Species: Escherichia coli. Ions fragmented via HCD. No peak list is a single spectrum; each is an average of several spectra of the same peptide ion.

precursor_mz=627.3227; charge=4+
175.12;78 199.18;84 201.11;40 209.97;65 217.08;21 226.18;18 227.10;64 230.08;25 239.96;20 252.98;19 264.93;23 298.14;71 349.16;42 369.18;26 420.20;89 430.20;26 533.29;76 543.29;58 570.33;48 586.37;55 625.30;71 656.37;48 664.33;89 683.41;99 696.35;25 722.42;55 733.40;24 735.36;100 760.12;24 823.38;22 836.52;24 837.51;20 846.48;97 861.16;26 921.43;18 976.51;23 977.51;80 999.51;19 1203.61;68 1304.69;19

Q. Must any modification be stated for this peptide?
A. No, there is none to report.

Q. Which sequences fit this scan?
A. {"KGDVVAIYMPMVPEAAVAMLACAR": "firm"}

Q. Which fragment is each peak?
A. 175.12 y_1, 227.10 PE internal, 298.14 PEA internal, 349.16 y_3, 369.18 PEAA internal, 420.20 y_4, 533.29 y_5, 570.33 b_6, 625.30 PMVPEA internal, 664.33 y_6, 683.41 b_7, 735.36 y_7, 846.48 b_8, 976.51 y_10, 977.51 b_9, 1304.69 b_12

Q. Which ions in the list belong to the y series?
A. y1, y3, y4, y5, y6, y7 and y10.

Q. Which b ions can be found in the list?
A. b6, b7, b8, b9 and b12.

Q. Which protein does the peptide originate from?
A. Acetyl-coenzyme A synthetase (acs, P27550), residues 131 to 154.